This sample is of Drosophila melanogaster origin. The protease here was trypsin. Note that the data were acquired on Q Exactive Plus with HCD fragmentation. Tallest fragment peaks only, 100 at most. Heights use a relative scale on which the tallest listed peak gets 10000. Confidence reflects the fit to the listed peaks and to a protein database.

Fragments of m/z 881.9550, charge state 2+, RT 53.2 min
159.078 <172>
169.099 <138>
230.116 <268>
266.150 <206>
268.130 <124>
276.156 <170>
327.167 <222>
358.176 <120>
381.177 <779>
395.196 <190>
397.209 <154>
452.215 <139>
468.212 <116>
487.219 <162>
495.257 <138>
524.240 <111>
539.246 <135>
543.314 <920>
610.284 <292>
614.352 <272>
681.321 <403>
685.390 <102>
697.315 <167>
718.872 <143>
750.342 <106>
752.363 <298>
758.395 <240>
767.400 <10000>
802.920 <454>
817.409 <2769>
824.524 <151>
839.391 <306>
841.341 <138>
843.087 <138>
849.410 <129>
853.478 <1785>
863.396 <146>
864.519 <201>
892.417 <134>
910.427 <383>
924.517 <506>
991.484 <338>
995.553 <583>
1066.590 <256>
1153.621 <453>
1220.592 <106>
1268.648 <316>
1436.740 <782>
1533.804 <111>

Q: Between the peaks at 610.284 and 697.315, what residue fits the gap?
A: For a gap of 87.031, the match is serine (S), with residue mass 87.032.

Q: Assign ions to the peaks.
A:
276.156 → y2
543.314 → y5
614.352 → y6
685.390 → y7
853.478 → y9
924.517 → y10
995.553 → y11
1066.590 → y12
1153.621 → y13
1268.648 → y14
1436.740 → y16
718.872 → y16²⁺
1533.804 → y17
767.400 → y17²⁺
802.920 → y18²⁺
159.078 → b2
230.116 → b3
327.167 → b4
495.257 → b6
610.284 → b7
697.315 → b8
839.391 → b10
910.427 → b11
1220.592 → b15
758.395 → y17-H2O²⁺
750.342 → b9-H2O
892.417 → b11-H2O
169.099 → internal AP
266.150 → internal APP
381.177 → internal PPAD
397.209 → internal PAVE
468.212 → internal PPADS
539.246 → internal PPADSA

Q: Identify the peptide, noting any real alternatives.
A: SAAPPADSAAAPAAAPAVEK (0.99)

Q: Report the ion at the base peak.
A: Identity of m/z 767.400: y17²⁺ - the last 17 residues (PPADSAAAPAAAPAVEK), charge 2+.

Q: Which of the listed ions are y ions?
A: y2, y5, y6, y7, y9, y10, y11, y12, y13, y14, y16, y17 and y18.

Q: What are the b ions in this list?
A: b2, b3, b4, b6, b7, b8, b10, b11 and b15.

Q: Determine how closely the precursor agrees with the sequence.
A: A theoretical m/z of 881.9521 puts the error at +3.2 ppm.